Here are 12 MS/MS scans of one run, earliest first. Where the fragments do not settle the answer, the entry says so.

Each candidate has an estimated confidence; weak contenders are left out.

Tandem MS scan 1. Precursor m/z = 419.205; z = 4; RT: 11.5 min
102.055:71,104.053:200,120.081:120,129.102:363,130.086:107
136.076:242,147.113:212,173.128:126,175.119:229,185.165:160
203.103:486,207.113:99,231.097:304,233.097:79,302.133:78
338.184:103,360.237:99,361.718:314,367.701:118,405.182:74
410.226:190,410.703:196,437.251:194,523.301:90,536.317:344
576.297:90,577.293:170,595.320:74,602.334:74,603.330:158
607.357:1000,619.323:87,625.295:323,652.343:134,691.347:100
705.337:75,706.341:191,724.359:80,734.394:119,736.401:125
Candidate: KMHEGPEMPNYGKR
Confidence in the match: 0.90
Modified residues: none; Monoisotopic mass: 1672.7814 Da
Peak assignments: 102.055 [E immonium]; 104.053 [M immonium]; 136.076 [Y immonium]; 175.119 [y1]; 360.237 [y3]; 367.701 [y6++]; 405.182 [b7++]; 523.301 [y4]; 734.394 [y6]

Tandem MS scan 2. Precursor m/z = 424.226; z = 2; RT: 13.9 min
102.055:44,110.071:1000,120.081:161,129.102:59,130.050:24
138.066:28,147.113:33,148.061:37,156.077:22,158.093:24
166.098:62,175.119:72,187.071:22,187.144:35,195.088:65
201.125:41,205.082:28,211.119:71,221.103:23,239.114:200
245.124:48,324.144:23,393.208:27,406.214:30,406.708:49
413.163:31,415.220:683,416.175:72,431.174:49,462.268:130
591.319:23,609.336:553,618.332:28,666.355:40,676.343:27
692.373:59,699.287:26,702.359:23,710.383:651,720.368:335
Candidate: HTFSISR
Confidence in the match: 0.99
Modified residues: none; Monoisotopic mass: 846.4348 Da
Peak assignments: 110.071 [H immonium]; 120.081 [F immonium]; 158.093 [y1-NH3]; 175.119 [y1]; 201.125 [internal-SI]; 211.119 [a2]; 221.103 [b2-H2O]; 239.114 [b2]; 245.124 [y2-NH3]; 415.220 [parent-H2O++]; 462.268 [y4]; 591.319 [y5-H2O]; 609.336 [y5]; 692.373 [y6-H2O]; 710.383 [y6]

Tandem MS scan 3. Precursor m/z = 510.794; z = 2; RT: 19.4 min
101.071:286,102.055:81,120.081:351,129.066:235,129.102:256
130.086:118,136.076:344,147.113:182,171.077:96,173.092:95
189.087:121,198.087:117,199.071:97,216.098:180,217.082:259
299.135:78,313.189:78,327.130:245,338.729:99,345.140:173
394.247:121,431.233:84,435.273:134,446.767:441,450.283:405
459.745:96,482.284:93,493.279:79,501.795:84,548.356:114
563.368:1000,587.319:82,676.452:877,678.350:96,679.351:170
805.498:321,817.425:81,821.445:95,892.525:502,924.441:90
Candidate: GASEIIFRK
Confidence in the match: 0.90
Modified residues: none; Monoisotopic mass: 1019.5764 Da
Peak assignments: 101.071 [a2]; 102.055 [E immonium]; 120.081 [F immonium]; 129.066 [b2]; 129.102 [y1-H2O]; 130.086 [y1-NH3]; 147.113 [y1]; 189.087 [internal-SE-CO]; 198.087 [b3-H2O]; 199.071 [internal-SE-H2O]; 216.098 [b3]; 217.082 [internal-SE]; 327.130 [b4-H2O]; 338.729 [y5++]; 345.140 [b4]; 394.247 [y6-H2O++]; 446.767 [y7++]; 450.283 [y3]; 482.284 [y8++]; 501.795 [parent-H2O++]; 563.368 [y4]; 676.452 [y5]; 805.498 [y6]; 892.525 [y7]

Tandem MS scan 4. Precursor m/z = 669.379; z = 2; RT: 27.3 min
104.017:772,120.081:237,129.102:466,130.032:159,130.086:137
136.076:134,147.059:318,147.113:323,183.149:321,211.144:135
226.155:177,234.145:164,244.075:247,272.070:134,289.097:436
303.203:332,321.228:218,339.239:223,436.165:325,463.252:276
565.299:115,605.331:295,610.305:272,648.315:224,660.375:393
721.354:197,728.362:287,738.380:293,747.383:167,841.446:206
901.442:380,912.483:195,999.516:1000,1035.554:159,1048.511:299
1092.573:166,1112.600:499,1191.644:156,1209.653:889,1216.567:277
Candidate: KPISAIYFDGVK
Confidence in the match: 0.99
Modified residues: none; Monoisotopic mass: 1336.7391 Da
Peak assignments: 120.081 [F immonium]; 129.102 [y1-H2O]; 130.086 [y1-NH3]; 136.076 [Y immonium]; 147.113 [y1]; 183.149 [internal-PI-CO]; 211.144 [internal-PI]; 226.155 [b2]; 303.203 [y3]; 321.228 [b3-H2O]; 339.239 [b3]; 565.299 [y5]; 605.331 [y11++]; 660.375 [parent-H2O++]; 728.362 [y6]; 841.446 [y7]; 912.483 [y8]; 999.516 [y9]; 1035.554 [b9]; 1092.573 [b10]; 1112.600 [y10]; 1191.644 [b11]; 1209.653 [y11]

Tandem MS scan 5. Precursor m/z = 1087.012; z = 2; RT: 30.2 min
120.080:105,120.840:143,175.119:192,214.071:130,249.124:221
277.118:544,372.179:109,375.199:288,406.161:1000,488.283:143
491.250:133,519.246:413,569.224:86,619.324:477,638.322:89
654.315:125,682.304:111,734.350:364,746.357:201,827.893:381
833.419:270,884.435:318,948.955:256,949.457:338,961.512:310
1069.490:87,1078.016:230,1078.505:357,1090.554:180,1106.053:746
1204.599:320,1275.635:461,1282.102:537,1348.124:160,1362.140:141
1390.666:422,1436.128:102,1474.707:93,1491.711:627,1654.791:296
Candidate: FEELYTDANEKVDMIAER
Confidence in the match: 0.99
Modified residues: none; Monoisotopic mass: 2172.0045 Da
Peak assignments: 120.080 [F immonium]; 175.119 [y1]; 249.124 [a2]; 277.118 [b2]; 372.179 [internal-EEL]; 375.199 [y3]; 406.161 [b3]; 488.283 [y4]; 491.250 [a4]; 519.246 [b4]; 619.324 [y5]; 638.322 [y11++]; 654.315 [a5]; 682.304 [b5]; 734.350 [y6]; 746.357 [y13++]; 827.893 [y14++]; 833.419 [y7]; 884.435 [y15++]; 948.955 [y16++]; 949.457 [y16++ iso1]; 961.512 [y8]; 1078.505 [parent-NH3++]; 1090.554 [y9]; 1204.599 [y10]; 1275.635 [y11]; 1390.666 [y12]; 1491.711 [y13]

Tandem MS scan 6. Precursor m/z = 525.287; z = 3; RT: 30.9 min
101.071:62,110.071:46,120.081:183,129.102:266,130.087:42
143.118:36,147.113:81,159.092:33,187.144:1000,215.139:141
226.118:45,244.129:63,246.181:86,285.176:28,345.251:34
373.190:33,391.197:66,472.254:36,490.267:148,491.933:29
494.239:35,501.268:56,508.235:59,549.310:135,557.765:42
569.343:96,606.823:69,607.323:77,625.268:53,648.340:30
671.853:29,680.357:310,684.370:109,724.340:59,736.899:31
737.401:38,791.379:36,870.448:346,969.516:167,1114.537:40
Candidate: TLFDKVWDSHVVK
Confidence in the match: 0.99
Modified residues: none; Monoisotopic mass: 1572.8300 Da
Peak assignments: 110.071 [H immonium]; 120.081 [F immonium]; 129.102 [y1-H2O]; 130.087 [y1-NH3]; 147.113 [y1]; 159.092 [W immonium]; 187.144 [a2]; 215.139 [b2]; 244.129 [internal-DK]; 246.181 [y2]; 285.176 [y5++]; 345.251 [y3]; 391.197 [internal-FDK]; 490.267 [internal-FDKV]; 549.310 [y9++]; 569.343 [y5]; 606.823 [y10++]; 607.323 [y10++ iso1]; 680.357 [y11++]; 684.370 [y6]; 736.899 [y12++]; 737.401 [y12++ iso1]; 870.448 [y7]; 969.516 [y8]

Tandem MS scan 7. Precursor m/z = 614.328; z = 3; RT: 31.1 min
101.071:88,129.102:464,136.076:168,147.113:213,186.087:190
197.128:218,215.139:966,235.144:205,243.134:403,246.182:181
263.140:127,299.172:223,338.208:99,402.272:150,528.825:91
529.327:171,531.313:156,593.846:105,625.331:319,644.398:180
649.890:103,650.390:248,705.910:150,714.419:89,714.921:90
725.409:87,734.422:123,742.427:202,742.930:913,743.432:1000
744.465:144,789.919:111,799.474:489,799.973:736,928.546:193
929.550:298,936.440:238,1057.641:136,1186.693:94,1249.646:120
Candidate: YVVMVPFSDRVSVSQK
Confidence in the match: 0.60
Peak assignments: 101.071 [Q immonium]; 129.102 [y1-H2O]; 136.076 [Y immonium]; 147.113 [y1]; 235.144 [a2]; 263.140 [b2]; 625.331 [y11++]; 789.919 [y14++]; 1249.646 [y11]
Probably co-isolated: EIIGQLEKGQVLEGVVK (3+, m/z 613.69): 243.134 [b2]; 246.182 [y2]; 402.272 [y4]; 531.313 [y5]; 644.398 [y6]; 928.546 [y9]

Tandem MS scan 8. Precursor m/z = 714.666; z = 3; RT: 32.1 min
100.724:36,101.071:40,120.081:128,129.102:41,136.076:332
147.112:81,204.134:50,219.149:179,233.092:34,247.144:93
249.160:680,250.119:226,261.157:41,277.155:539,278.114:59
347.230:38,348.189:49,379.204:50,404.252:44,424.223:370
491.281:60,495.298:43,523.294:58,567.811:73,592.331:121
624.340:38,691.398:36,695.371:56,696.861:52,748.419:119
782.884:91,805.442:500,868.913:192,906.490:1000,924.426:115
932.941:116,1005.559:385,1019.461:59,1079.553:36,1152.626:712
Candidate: NYQGDGDSTYRLFYDTVK
Confidence in the match: 0.90
Modified residues: none; Monoisotopic mass: 2140.9702 Da
Peak assignments: 101.071 [Q immonium]; 120.081 [F immonium]; 129.102 [y1-H2O]; 136.076 [Y immonium]; 147.112 [y1]; 250.119 [a2]; 278.114 [b2]; 347.230 [y3]; 696.861 [y11++]; 782.884 [y13++]; 868.913 [y15++]; 924.426 [y16-NH3++]; 932.941 [y16++]
Probably co-isolated: YIFVTGGVTSSLGK (2+, m/z 714.89): 204.134 [y2]; 277.155 [b2]; 404.252 [y4]; 424.223 [b3]; 491.281 [y5]; 523.294 [b4]; 592.331 [y6]; 624.340 [b5]; 691.398 [y7]; 748.419 [y8]; 805.442 [y9]; 906.490 [y10]; 1005.559 [y11]; 1152.626 [y12]

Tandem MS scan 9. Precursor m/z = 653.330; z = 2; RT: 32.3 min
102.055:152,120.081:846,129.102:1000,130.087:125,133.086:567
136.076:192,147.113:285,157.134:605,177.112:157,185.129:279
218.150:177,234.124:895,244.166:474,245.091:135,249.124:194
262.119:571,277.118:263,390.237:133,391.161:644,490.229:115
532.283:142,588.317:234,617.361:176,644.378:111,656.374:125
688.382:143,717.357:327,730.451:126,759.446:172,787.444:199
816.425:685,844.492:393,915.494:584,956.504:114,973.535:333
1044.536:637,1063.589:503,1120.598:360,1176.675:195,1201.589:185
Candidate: NFEVVETGWPK
Confidence in the match: 0.99
Modified residues: none; Monoisotopic mass: 1304.6401 Da
Peak assignments: 102.055 [E immonium]; 120.081 [F immonium]; 129.102 [y1-H2O]; 130.087 [y1-NH3]; 147.113 [y1]; 234.124 [a2]; 244.166 [y2]; 245.091 [b2-NH3]; 249.124 [internal-FE-CO]; 262.119 [b2]; 277.118 [internal-FE]; 391.161 [b3]; 490.229 [b4]; 588.317 [y5]; 717.357 [y6]; 816.425 [y7]; 915.494 [y8]; 1044.536 [y9]
Probably co-isolated: AIFENLNLATAK (2+, m/z 652.87): 185.129 [b2]; 218.150 [y2]; 390.237 [y4]; 617.361 [y6]; 730.451 [y7]; 844.492 [y8]; 973.535 [y9]; 1120.598 [y10]

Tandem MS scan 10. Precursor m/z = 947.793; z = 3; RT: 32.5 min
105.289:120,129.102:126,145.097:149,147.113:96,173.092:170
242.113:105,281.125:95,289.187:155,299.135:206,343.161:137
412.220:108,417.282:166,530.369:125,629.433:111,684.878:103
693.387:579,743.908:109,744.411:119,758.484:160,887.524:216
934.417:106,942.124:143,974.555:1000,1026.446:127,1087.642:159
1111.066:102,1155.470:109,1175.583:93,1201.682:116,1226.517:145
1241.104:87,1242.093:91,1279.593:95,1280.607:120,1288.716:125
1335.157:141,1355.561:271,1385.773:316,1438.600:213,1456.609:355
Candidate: ATSTMEFSHYAETPSNISEEVIKAAK
Confidence in the match: 0.99
Modified residues: none; Monoisotopic mass: 2840.3538 Da
Peak assignments: 129.102 [y1-H2O]; 145.097 [y3++]; 147.113 [y1]; 173.092 [b2]; 242.113 [b3-H2O]; 281.125 [internal-PSN-H2O]; 289.187 [y3]; 299.135 [internal-PSN]; 343.161 [b4-H2O]; 412.220 [internal-PSNI]; 417.282 [y4]; 530.369 [y5]; 629.433 [y6]; 684.878 [y13-NH3++]; 693.387 [y13++]; 743.908 [y14++]; 744.411 [y14++ iso1]; 758.484 [y7]; 887.524 [y8]; 934.417 [b17++]; 942.124 [parent-NH3+++]; 974.555 [y9]; 1087.642 [y10]; 1111.066 [y20++]; 1155.470 [b10]; 1175.583 [y21++]; 1201.682 [y11]; 1226.517 [b11]; 1241.104 [y22++]; 1288.716 [y12]; 1335.157 [y24++]; 1355.561 [b12]; 1385.773 [y13]; 1438.600 [b13-H2O]; 1456.609 [b13]

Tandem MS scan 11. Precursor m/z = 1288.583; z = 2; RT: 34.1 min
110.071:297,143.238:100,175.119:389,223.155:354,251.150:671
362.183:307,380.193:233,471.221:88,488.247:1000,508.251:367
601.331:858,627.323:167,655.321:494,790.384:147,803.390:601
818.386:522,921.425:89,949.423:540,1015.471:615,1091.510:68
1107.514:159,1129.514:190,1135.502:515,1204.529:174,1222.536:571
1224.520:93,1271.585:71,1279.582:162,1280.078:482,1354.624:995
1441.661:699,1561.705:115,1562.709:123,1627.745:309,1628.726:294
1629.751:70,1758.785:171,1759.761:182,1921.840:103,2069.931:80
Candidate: HLEQFYMWSPQNPDSDIPTDR
Confidence in the match: 0.99
Modified residues: none; Monoisotopic mass: 2575.1438 Da
Peak assignments: 110.071 [H immonium]; 175.119 [y1]; 223.155 [a2]; 251.150 [b2]; 362.183 [b3-H2O]; 380.193 [b3]; 471.221 [y4-NH3]; 488.247 [y4]; 508.251 [b4]; 601.331 [y5]; 627.323 [a5]; 655.321 [b5]; 790.384 [a6]; 803.390 [y7]; 818.386 [b6]; 921.425 [a7]; 949.423 [b7]; 1015.471 [y9]; 1107.514 [a8]; 1129.514 [y10]; 1135.502 [b8]; 1204.529 [b9-H2O]; 1222.536 [b9]; 1279.582 [parent-H2O++]; 1280.078 [parent-NH3++]; 1354.624 [y12]; 1441.661 [y13]; 1561.705 [b12]; 1562.709 [b12 iso1]; 1627.745 [y14]; 1758.785 [y15]; 1921.840 [y16]

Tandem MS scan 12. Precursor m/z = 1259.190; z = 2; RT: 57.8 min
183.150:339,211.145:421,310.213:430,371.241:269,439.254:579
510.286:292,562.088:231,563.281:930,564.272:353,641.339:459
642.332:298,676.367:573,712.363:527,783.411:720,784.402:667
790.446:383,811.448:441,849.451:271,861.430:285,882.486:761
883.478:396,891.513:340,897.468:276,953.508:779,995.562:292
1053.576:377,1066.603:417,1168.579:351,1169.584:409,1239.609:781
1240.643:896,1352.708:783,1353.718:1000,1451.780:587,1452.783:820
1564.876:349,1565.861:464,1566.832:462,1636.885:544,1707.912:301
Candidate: AVPIVEAMAALVLADYTLINNSTK
Confidence in the match: 0.90
Modified residues: none; Monoisotopic mass: 2516.3560 Da
Peak assignments: 310.213 [internal-VPI]; 563.281 [y5]; 641.339 [internal-PIVEAM]; 676.367 [y6]; 811.448 [b8]; 882.486 [b9]; 953.508 [b10]; 1053.576 [y9]; 1066.603 [b11]; 1168.579 [y10]; 1169.584 [y10 iso1]; 1239.609 [y11]; 1352.708 [y12]; 1353.718 [y12 iso1]; 1451.780 [y13]; 1452.783 [y13 iso1]; 1564.876 [y14]

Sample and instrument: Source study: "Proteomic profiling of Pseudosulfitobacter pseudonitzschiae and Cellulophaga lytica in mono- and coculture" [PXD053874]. Organisms in this study: Cellulophaga lytica and Pseudosulfitobacter pseudonitzschiae. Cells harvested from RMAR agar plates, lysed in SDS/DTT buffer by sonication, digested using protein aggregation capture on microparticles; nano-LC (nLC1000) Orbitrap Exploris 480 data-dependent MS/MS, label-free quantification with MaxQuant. Conditions of this sample: material: cells from agar colonies; medium: RMAR agar (1.2% agar). Enzymatic digestion was performed using trypsin. Instrument = Orbitrap Exploris 480; fragmentation = HCD.